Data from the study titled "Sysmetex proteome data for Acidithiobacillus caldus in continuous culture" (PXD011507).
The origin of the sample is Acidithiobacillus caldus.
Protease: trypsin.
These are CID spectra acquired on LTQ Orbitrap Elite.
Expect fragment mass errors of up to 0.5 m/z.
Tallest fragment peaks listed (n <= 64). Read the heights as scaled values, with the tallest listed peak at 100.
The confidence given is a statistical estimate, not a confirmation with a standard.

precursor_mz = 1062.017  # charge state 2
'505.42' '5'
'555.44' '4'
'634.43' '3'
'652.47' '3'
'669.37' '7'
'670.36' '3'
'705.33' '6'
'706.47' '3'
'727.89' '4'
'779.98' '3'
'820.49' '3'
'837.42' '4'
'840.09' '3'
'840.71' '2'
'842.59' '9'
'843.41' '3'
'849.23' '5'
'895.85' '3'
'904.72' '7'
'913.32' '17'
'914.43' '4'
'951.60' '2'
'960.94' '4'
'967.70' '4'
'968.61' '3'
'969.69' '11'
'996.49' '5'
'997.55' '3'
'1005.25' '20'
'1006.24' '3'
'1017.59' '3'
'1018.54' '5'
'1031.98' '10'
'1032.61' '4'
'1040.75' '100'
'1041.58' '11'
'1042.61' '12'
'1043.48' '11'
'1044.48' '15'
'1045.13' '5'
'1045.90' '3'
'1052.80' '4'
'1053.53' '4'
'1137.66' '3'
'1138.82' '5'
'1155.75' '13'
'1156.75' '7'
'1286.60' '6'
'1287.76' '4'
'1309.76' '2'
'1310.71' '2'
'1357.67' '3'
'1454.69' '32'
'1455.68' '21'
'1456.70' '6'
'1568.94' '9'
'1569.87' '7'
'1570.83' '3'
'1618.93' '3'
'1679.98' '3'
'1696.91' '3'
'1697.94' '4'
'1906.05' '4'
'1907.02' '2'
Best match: (carb)-AALQQNPAMLEAHAESAEAK - 85%
Modified residues: carbamylation on the N-terminus
Formula: C88H143N27O32S
Theoretical neutral mass: 2122.0113 Da
Matched intensity: 49%
Cleavages seen: 14 of 19
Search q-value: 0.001
Protein: Transporter (BAE27_14430, A0A1E7YTD1)
Protein positions: 35-54
Taxon: Acidithiobacillus caldus
Observed mass: 2122.019 Da
Peak labels: 505.42 -> y5, 634.43 -> y6 +E, 705.33 -> y7 +A, 842.59 -> y8 +H, 1042.61 -> y10 +EA, 1155.75 -> y11 +L, 1286.60 -> y12 +M, 1357.67 -> y13 +A, 1454.69 -> y14 +P, 727.89 -> y14 2+, 1568.94 -> y15 +N, 1696.91 -> y16 +Q, 969.69 -> y18 2+ +LQ, 1005.25 -> y19 2+ +A, 555.44 -> b5, 669.37 -> b6 +N, 837.42 -> b8 +PA, 1618.93 -> b15, 1906.05 -> b18 +SAE, 1137.66 -> y11-H2O, 652.47 -> b6-NH3, 820.49 -> b8-NH3, 951.60 -> b9-NH3, 913.32 -> y9 or y17 2+, 670.36 -> b6 isotope, 706.47 -> y7 isotope, 843.41 -> y8 isotope, 1156.75 -> y11 isotope, 1287.76 -> y12 isotope, 1455.68 -> y14 isotope, 1569.87 -> y15 isotope, 1697.94 -> y16 isotope, 1907.02 -> b18 isotope